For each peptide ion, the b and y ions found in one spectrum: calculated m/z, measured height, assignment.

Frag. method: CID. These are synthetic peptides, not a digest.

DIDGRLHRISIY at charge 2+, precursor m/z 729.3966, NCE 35
482.260 3 b8(2+)
557.268 4 b5
557.828 100 y9(2+)
582.318 4 b10(2+)
615.341 4 y10(2+)
638.860 7 b11(2+)
651.382 3 y5
670.352 1 b6
671.883 42 y11(2+)
788.441 4 y6
807.411 2 b7
901.525 6 y7

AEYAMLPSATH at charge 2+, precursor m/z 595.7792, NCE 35
201.087 5 b2
328.162 3 y3
364.150 12 b3
378.689 3 y7(2+)
415.194 4 y4
435.187 16 b4
495.739 29 y9(2+)
512.246 100 y5
560.261 5 y10(2+)
566.228 22 b5
625.330 39 y6
679.312 80 b6
756.371 37 y7
776.365 3 b7
827.408 15 y8
934.434 1 b9
990.471 16 y9

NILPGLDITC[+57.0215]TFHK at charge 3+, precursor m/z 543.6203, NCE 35
228.134 7 b2
341.218 6 b3
532.288 3 y4
644.821 46 y11(2+)
701.363 100 y12(2+)

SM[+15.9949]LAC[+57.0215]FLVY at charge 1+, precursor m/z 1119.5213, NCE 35
419.196 1 b4
579.227 3 b5
701.333 3 y5
726.295 9 b6
839.379 32 b7
885.454 2 y7
938.447 100 b8

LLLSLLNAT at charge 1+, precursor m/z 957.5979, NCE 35
418.230 1 y4
427.292 5 b4
531.314 4 y5
540.376 16 b5
618.346 6 y6
653.460 19 b6
731.430 9 y7
767.503 22 b7
838.540 100 b8
844.514 1 y8

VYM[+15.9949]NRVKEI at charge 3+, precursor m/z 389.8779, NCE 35
261.145 2 y2
263.139 4 b2
340.663 1 b5(2+)
379.730 4 y6(2+)
453.247 60 y7(2+)
518.766 11 b8(2+)
534.779 100 y8(2+)

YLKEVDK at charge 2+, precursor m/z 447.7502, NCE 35
147.113 12 y1
262.140 5 y2
277.155 19 b2
309.676 8 y5(2+)
361.208 14 y3
366.219 9 y6(2+)
374.697 7 b6(2+)
405.250 14 b3
490.251 28 y4
534.292 13 b4
618.346 100 y5
633.361 7 b5
731.430 14 y6
748.388 34 b6

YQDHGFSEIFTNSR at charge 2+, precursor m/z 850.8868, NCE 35
262.151 3 y2
292.129 5 b2
376.194 4 y3
407.156 5 b3
418.172 2 b7(2+)
433.722 1 y7(2+)
477.242 20 y4
539.235 4 b9(2+)
544.215 17 b4
579.283 2 y10(2+)
601.237 12 b5
612.770 2 b10(2+)
624.310 41 y5
647.812 68 y11(2+)
663.293 2 b11(2+)
705.326 45 y12(2+)
720.315 9 b12(2+)
737.394 36 y6
748.305 34 b6
763.831 3 b13(2+)
769.355 6 y13(2+)
835.337 15 b7
866.437 16 y7
953.469 62 y8
964.380 15 b8
1077.464 24 b9
1100.537 38 y9
1157.559 100 y10
1224.532 15 b10
1294.617 15 y11
1325.580 4 b11
1409.644 18 y12
1439.623 6 b12
1526.655 3 b13

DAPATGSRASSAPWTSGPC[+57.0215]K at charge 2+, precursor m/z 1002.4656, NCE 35
404.196 5 y3
461.218 6 y4
501.236 1 b11(2+)
545.753 2 y10(2+)
548.250 9 y5
649.297 8 y6
728.844 2 b15(2+)
746.354 4 y14(2+)
756.363 5 b8
774.865 3 y15(2+)
825.389 5 y16(2+)
827.401 2 b9
909.434 28 y18(2+)
914.433 8 b10
929.413 3 b19(2+)
932.429 30 y8
944.952 100 y19(2+)
1072.502 24 b12
1090.499 2 y10
1169.555 2 b13
1177.531 4 y11
1248.568 2 y12
1355.634 6 b14
1456.682 7 b15
1543.714 5 b16
1548.722 2 y15
1600.735 6 b17

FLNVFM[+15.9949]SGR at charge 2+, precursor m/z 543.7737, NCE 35
175.119 3 y1
232.140 2 y2
233.608 26 y4(2+)
261.160 19 b2
319.172 9 y3
356.676 6 y6(2+)
375.203 27 b3
413.697 8 y7(2+)
466.208 19 y4
470.239 28 y8(2+)
474.271 28 b4
613.276 100 y5
621.340 6 b5
712.345 31 y6
768.375 6 b6
826.388 86 y7
855.407 2 b7
912.428 2 b8
939.472 3 y8

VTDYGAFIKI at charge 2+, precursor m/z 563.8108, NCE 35
201.123 18 b2
260.197 49 y2
316.150 10 b3
373.281 9 y3
463.753 2 y8(2+)
479.214 12 b4
498.263 22 b9(2+)
514.277 6 y9(2+)
520.349 21 y4
536.235 12 b5
591.386 9 y5
607.272 43 b6
648.408 35 y6
754.341 15 b7
811.471 24 y7
867.425 100 b8
926.498 82 y8
995.520 23 b9
1027.546 14 y9